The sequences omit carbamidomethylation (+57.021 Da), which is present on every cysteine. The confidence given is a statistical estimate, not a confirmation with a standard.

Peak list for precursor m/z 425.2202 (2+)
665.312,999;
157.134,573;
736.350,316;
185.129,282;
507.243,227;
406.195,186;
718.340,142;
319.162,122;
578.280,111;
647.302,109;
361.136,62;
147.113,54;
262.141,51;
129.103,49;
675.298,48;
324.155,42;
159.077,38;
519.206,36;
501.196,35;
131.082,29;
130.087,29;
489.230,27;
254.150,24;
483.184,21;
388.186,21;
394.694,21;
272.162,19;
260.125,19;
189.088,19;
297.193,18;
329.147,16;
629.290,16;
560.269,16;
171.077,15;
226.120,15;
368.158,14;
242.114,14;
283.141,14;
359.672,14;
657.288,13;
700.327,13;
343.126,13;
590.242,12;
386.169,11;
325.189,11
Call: LASATSGDK
Estimated probability: 99%
Modified residues: none
Chemical formula: C34H60N10O15
Error: +2.2 ppm
Explained intensity: 92%
Marked peaks:
- y1, 147.113
- y2, 262.141
- y3, 319.162
- y4, 406.195
- y5, 507.243
- y6, 578.280
- y7, 665.312
- y8, 736.350
- b2, 185.129
- b3, 272.162
- y1-H2O, 129.103
- y1-NH3, 130.087
- y4-H2O, 388.186
- y5-H2O, 489.230
- y6-H2O, 560.269
- y7-H2O, 647.302
- y7-H2O^2, 324.155
- y8-H2O, 718.340
- y8-H2O^2, 359.672
- b3-H2O, 254.150
- b4-H2O, 325.189
- a2, 157.134
- int(AS-CO), 131.082
- int(AS), 159.077
- int(TS-H2O), 171.077
- int(TS), 189.088
- int(SAT-H2O), 242.114
- int(SAT), 260.125
- int(TSGD), 361.136

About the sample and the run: Sample species: Homo sapiens. Spectra were acquired by HCD fragmentation.